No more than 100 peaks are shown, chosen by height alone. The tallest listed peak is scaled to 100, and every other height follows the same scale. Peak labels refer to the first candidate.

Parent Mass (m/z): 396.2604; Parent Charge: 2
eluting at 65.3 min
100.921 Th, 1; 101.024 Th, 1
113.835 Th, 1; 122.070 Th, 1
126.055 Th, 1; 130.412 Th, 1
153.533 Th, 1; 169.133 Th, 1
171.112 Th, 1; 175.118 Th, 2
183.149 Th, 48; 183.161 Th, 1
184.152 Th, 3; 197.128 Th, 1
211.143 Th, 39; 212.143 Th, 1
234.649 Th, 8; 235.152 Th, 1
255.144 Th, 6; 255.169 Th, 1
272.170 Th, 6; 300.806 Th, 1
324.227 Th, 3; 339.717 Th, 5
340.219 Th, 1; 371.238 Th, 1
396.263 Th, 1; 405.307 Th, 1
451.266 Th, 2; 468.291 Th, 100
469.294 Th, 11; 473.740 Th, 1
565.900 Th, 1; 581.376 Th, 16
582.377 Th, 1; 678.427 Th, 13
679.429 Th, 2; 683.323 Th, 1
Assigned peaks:
175.118: y1
272.170: y2
371.238: y3
468.291: y4
234.649: y4^2
581.376: y5
678.427: y6
339.717: y6^2
211.143: b2
324.227: b3
255.144: y2-NH3
451.266: y4-NH3
183.149: a2
169.133: internal PV-CO
197.128: internal PV
184.152: a2 M+1
235.152: y4^2 M+1
340.219: y6^2 M+1
469.294: y4 M+1
582.377: y5 M+1
679.429: y6 M+1
Proposed peptide: LPIPVPR
Match confidence: 0.99
Error: -0.3 ppm
Cleavages seen: 6 of 6
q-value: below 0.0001
Order taken from the database: none

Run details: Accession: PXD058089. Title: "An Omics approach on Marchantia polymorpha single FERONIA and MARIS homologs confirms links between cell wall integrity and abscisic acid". The sample is from Marchantia polymorpha. Experimental condition: run type: fraction series; material: thallus with rhizoids; pooled conditions: Tak-1, Tak-2, Mpfer-1, Mpmri-1; extract: strong cation exchange fractionation; fraction: SCX fraction 8. The digest was prepared with trypsin. Setup: Q Exactive Plus, HCD.